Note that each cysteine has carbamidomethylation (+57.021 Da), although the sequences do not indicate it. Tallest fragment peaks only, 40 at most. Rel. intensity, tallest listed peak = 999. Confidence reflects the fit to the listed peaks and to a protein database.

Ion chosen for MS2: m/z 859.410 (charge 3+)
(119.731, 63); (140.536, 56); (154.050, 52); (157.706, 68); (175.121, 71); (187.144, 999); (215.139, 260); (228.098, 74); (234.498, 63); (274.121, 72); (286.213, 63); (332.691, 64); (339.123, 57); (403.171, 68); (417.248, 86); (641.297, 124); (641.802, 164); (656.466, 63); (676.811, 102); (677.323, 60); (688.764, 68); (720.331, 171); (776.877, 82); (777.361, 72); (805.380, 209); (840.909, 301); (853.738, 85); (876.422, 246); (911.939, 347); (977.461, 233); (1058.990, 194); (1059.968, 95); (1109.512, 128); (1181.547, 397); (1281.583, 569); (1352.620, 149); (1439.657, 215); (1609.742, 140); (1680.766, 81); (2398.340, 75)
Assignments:
mz,ion
175.121,y1 +R
417.248,y3 +LE
1281.583,y11
641.297,y11++
1352.620,y12 +A
676.811,y12++
1439.657,y13 +S
720.331,y13++
776.877,y14++ +L
1609.742,y15 +G
805.380,y15++
840.909,y16++ +A
876.422,y17++ +A
911.939,y18++ +A
977.461,y19++ +M
1058.990,y20++ +Y
1109.512,y21++ +T
1181.547,y23++ +GS
215.139,b2 +TI
187.144,a2
853.738,parent-NH3+++
274.121,int MAA
641.802,y11++ isotope
Assignment: TIGSTYMAAAGLSAPSGHENQDLER
Chance of being right: 99%
Also possible: none
PTMs: none | Monoisotopic mass: 2575.1973 Da | Explained intensity: 82% | Cleavages seen: 14 of 24 | Order taken from the database: T1-I2, G3-S4, P15-D22, L23-E24

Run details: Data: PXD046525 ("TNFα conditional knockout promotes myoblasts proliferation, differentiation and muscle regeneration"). This sample is of Mus musculus origin. The sample: material: primary myoblasts; genotype: floxed control (Tnf flox); time: 2 days differentiation; extract: cytoplasmic protein fraction. The proteins underwent trypsin digestion. Data were collected with HCD fragmentation on Orbitrap Exploris 480.